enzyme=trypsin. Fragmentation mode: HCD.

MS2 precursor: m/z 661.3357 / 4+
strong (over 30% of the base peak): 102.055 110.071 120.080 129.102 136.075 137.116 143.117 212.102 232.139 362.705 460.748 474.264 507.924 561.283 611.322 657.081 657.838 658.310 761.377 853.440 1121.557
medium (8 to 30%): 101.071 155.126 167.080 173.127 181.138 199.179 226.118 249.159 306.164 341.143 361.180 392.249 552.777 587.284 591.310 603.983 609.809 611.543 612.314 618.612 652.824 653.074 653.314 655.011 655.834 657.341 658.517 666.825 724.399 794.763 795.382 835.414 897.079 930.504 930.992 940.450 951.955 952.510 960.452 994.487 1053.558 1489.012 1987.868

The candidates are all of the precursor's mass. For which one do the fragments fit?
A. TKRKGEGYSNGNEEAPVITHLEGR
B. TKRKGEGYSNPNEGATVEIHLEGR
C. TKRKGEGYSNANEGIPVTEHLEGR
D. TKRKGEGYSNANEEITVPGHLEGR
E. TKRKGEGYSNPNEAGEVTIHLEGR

B, peptide TKRKGEGYSNPNEGATVEIHLEGR.

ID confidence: 0.99
Interpreted peaks:
| m/z | ion |
|---|---|
| 232.139 | y_2 |
| 361.180 | y_3 |
| 474.264 | y_4 |
| 611.322 | y_5 |
| 306.164 | y_5++ |
| 724.399 | y_6 |
| 362.705 | y_6++ |
| 853.440 | y_7 |
| 952.510 | y_8 |
| 1053.558 | y_9 |
| 591.310 | y_11++ |
| 655.834 | y_12++ |
| 761.377 | y_14++ |
| 507.924 | y_14+++ |
| 460.748 | b_8++ |
| 1121.557 | b_10 |
| 561.283 | b_10++ |
| 609.809 | b_11++ |
| 666.825 | b_12++ |
| 795.382 | b_15++ |
| 249.159 | b_4-NH3++ |
| 552.777 | b_10-NH3++ |
| 658.310 | b_12-NH3++ |
| 657.081 | precursor-NH3++++ |
| 212.102 | int NP |
| 341.143 | int PNE |
| 102.055 | Imm-E |
| 110.071 | Imm-H |
| 136.075 | Imm-Y |